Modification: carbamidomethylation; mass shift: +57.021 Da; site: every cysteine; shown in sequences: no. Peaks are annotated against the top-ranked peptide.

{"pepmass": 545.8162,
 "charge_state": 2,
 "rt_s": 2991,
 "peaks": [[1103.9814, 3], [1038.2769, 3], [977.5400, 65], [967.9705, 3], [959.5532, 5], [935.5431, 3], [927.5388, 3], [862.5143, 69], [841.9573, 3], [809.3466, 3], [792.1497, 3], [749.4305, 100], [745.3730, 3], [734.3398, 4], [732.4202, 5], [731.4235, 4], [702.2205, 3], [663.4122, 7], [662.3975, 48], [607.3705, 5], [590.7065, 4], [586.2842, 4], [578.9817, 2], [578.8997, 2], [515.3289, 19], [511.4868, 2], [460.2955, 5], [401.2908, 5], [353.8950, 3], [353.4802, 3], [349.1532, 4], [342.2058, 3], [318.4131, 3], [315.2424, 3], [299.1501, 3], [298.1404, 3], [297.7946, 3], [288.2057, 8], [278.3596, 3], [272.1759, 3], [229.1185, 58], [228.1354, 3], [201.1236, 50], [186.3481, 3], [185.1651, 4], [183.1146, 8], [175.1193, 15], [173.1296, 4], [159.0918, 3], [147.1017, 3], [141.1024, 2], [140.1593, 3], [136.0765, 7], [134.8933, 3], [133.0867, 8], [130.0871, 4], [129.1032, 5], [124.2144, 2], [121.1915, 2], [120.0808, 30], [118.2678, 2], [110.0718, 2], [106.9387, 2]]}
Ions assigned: 175.12 -> y_1 | 288.21 -> y_2 | 401.29 -> y_3 | 515.33 -> y_4 | 662.40 -> y_5 | 749.43 -> y_6 | 862.51 -> y_7 | 977.54 -> y_8 | 229.12 -> b_2 | 342.21 -> b_3 | 731.42 -> y_6-H2O | 201.12 -> a_2 | 228.14 -> int. NL | 349.15 -> int. SFN | 120.08 -> imm F
Peptide: LDLSFNLLR [favoured, 65%] / LDISFNLLR [outside chance, 35%]
Observed mass: 1089.618 Da

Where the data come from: Organism(s): Homo sapiens. These are HCD spectra.